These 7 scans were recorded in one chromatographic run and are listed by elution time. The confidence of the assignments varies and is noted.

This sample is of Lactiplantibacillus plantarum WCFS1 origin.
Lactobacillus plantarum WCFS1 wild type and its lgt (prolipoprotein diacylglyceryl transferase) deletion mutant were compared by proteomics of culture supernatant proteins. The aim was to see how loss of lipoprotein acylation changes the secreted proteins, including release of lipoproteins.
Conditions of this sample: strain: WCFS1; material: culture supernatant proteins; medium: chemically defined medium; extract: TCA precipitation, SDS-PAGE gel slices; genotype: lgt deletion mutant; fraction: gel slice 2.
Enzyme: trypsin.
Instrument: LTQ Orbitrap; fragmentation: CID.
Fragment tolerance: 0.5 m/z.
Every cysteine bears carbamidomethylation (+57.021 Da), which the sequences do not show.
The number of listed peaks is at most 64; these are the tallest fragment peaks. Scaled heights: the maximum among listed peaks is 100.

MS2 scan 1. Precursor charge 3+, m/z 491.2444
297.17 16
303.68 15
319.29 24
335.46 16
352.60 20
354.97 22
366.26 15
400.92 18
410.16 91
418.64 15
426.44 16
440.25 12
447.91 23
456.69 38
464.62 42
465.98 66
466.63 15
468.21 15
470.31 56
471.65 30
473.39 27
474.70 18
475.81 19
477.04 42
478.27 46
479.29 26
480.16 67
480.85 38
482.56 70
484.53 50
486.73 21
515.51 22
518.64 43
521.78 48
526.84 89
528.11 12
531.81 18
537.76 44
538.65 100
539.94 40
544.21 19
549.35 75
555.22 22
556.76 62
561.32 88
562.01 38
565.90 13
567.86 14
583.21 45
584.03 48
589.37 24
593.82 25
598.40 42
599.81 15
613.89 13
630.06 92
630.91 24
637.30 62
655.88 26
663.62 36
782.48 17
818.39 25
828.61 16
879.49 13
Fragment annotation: no assignments
Suggested sequence: no peptide assigned

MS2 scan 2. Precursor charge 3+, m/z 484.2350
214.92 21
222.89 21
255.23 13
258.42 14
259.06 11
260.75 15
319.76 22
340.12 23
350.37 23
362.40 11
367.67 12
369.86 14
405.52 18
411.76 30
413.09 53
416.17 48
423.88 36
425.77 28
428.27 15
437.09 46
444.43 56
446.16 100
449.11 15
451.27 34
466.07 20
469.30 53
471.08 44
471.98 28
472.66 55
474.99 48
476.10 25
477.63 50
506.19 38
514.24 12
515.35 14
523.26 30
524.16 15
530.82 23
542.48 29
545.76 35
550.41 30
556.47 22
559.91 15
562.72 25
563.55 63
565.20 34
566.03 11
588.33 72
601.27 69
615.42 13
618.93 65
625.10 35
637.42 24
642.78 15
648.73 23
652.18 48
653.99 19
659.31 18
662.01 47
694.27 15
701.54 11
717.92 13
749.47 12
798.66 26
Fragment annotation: no assignments
Suggested sequence: no peptide assigned

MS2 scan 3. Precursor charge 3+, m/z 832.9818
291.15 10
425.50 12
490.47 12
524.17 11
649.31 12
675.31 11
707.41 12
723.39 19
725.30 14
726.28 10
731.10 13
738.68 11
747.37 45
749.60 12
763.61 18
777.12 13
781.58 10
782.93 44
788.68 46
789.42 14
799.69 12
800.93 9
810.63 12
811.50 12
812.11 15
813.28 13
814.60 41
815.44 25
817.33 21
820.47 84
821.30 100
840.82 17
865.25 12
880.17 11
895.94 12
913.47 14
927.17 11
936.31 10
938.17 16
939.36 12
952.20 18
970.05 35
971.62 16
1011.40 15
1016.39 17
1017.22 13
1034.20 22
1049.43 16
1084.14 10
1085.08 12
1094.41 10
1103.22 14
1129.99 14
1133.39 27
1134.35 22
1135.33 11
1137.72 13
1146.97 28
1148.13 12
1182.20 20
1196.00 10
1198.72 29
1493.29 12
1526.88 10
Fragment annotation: no assignments
Suggested sequence: no confident match

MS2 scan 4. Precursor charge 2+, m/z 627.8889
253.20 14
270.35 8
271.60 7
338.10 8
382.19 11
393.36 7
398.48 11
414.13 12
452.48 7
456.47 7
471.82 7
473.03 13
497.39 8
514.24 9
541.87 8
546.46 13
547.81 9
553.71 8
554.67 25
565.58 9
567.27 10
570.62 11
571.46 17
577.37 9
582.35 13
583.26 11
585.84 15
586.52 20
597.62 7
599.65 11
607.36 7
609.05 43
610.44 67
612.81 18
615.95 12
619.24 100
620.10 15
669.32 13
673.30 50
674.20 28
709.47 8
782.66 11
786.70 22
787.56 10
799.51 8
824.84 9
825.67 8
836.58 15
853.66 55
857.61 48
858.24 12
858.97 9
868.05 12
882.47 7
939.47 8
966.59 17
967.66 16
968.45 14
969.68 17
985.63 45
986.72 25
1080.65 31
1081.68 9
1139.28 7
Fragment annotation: {"b2-NH3": 253.20, "b2": 270.35, "b3": 398.48, "b4-NH3": 452.48, "y4-NH3": 456.47, "y10++": 571.46, "b5": 582.35, "y5": 586.52, "p-H2O++": 619.24, "b6": 669.32, "y6": 673.30, "y6 isotope": 674.20, "b7": 782.66, "y7": 786.70, "y7 isotope": 787.56, "b8-NH3": 836.58, "b8": 853.66, "y8": 857.61, "b9": 966.59, "y9": 985.63, "y9 isotope": 986.72, "b10": 1080.65, "b10 isotope": 1081.68}
Suggested sequence: IRQALSLAINR (99%)
From protein: Oligopeptide ABC transporter, substrate binding protein (oppA, F9UN51) | Residues: 313-323

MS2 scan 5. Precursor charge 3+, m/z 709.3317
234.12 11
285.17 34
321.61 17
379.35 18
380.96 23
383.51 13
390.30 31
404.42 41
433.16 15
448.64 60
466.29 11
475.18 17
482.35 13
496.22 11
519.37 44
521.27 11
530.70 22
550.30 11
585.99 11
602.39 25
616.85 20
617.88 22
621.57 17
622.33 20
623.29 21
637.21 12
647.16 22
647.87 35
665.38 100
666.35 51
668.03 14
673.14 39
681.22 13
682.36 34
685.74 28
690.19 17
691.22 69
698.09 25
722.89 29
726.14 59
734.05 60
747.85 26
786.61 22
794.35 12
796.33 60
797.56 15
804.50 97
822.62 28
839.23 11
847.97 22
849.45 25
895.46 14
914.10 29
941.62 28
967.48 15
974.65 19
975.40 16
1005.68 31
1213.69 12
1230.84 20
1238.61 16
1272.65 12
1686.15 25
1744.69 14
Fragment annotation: {"y4": 404.42, "y8++": 448.64, "y5": 519.37, "y6-NH3 or b12++": 665.38, "y6": 682.36, "y18+++": 685.74, "b13++": 722.89, "y7": 796.33, "b14++": 804.50, "y8": 895.46, "y16++": 914.10, "b9-H2O or b18-H2O++": 967.48, "b11-H2O": 1213.69}
Suggested sequence: ADIDGNFHDFVVNYDGATR (90%)
From protein: Mannose-specific adhesin, LPXTG-motif cell wall anchor (msa, F9UN23) | Residues: 444-462

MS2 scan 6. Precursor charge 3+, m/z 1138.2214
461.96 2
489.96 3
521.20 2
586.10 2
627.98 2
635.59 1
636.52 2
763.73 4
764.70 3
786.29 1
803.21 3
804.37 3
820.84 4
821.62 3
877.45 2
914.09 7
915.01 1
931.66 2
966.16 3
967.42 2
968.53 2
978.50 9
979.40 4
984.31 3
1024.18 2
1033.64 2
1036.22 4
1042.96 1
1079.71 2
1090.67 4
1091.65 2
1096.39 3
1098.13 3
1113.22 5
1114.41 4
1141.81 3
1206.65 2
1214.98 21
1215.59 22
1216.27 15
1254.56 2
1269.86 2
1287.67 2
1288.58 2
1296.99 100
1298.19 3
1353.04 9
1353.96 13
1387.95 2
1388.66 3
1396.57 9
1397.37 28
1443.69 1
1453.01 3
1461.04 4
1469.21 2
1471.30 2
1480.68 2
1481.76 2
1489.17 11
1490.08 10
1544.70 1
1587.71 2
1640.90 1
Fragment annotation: {"y8++": 489.96, "b8-NH3": 804.37, "y14++": 820.84, "y15++": 914.09, "y23+++": 931.66, "b9-NH3": 967.42, "y8 or y16++": 978.50, "b9": 984.31, "y19++": 1141.81, "y20++": 1215.59, "y10": 1254.56, "y21-H2O++": 1287.67, "y21++": 1296.99, "y22++": 1353.04, "y23++": 1396.57, "y24++": 1461.04, "y25++": 1489.17, "y14": 1640.90}
Suggested sequence: GSYQGQSIYFPTQEWNGSQYITIQDAFRK (99%)
From protein: Cell wall hydrolase/muramidase (acm2, F9URD9) | Residues: 296-324

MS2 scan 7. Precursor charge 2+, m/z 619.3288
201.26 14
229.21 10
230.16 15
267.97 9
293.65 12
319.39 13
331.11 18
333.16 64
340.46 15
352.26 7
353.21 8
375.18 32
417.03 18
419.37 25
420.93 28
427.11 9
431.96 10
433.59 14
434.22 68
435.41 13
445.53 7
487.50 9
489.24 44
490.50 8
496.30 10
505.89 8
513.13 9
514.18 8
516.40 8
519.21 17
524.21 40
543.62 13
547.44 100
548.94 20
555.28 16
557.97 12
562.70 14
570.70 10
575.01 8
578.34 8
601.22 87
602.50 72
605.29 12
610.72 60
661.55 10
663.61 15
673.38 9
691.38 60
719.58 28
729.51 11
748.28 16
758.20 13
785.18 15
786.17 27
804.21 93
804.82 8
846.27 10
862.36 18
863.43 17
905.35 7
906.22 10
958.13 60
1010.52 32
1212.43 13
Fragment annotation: {"a2": 201.26, "b2": 229.21, "y3": 333.16, "y8++": 431.96, "y4": 434.22, "y4 isotope": 435.41, "y5": 547.44, "b5": 578.34, "p-H2O++": 610.72, "b6-H2O": 673.38, "b6": 691.38, "b7": 804.21, "y8": 862.36, "b8": 905.35}
Suggested sequence: DLFDSLLTASR (75%)